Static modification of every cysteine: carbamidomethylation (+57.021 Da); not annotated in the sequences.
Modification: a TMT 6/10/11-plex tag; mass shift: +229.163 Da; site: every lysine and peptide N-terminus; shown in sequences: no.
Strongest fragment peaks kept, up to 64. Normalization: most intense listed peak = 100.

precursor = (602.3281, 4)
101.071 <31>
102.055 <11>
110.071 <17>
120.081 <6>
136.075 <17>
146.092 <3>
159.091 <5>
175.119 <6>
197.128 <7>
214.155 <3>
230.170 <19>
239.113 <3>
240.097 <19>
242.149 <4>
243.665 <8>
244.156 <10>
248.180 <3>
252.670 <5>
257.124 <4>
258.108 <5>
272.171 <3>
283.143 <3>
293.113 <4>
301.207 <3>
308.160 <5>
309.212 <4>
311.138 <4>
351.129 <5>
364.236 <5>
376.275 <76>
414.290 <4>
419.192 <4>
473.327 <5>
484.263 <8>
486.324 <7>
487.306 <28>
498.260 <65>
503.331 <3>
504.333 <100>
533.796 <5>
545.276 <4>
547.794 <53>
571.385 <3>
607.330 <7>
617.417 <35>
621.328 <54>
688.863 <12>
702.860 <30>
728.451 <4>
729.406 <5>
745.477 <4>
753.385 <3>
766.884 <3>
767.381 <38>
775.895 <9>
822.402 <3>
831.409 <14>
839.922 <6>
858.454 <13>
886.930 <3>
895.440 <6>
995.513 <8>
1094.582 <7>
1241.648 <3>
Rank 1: ALWEEHVFYEQQLQK
Probability correct: 99%
Mods: only the fixed ones
Formula: C107[13C]8H170N24[15N]2O30
Calculated mass: 2405.2785 Da
Precursor mass error: +2.0 ppm
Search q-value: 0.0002
Protein match: DUF465 domain-containing protein (DQK91_12040, A0A6P1ZIU7)
Position in protein: 21-35
Precursor neutral mass: 2405.283 Da
What each peak is: 101.071 is Q immonium; 102.055 is E immonium; 110.071 is H immonium; 120.081 is F immonium; 136.075 is Y immonium; 159.091 is W immonium; 214.155 is internal-QL-CO; 230.170 is cleaved tag; 240.097 is internal-EQ-H2O; 242.149 is internal-QL; 244.156 is y2-NH3++; 252.670 is y2++; 257.124 is internal-QQ; 258.108 is internal-EQ; 283.143 is internal-FY-CO; 293.113 is internal-YE; 301.207 is b1; 309.212 is y3++; 311.138 is internal-FY; 376.275 is y1; 414.290 is b2; 486.324 is y2-H2O; 487.306 is y2-NH3; 498.260 is b6++; 504.333 is y2; 547.794 is b7++; 617.417 is y3; 621.328 is b8++; 702.860 is b9++; 728.451 is y4-NH3; 729.406 is b4; 745.477 is y4; 767.381 is b10++; 822.402 is b11-H2O++; 831.409 is b11++; 858.454 is b5; 886.930 is b12-NH3++; 895.440 is b12++; 995.513 is b6; 1094.582 is b7; 1241.648 is b8

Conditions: Organism of origin: Oceanidesulfovibrio marinus. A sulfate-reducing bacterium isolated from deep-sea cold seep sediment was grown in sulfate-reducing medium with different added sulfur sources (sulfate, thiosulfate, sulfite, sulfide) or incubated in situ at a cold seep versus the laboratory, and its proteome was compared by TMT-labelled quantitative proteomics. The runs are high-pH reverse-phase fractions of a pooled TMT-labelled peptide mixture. Experimental condition: run type: fraction series; strain: CS1; material: cells. Digestion of the proteins employed trypsin. These are HCD spectra acquired on Q Exactive Plus.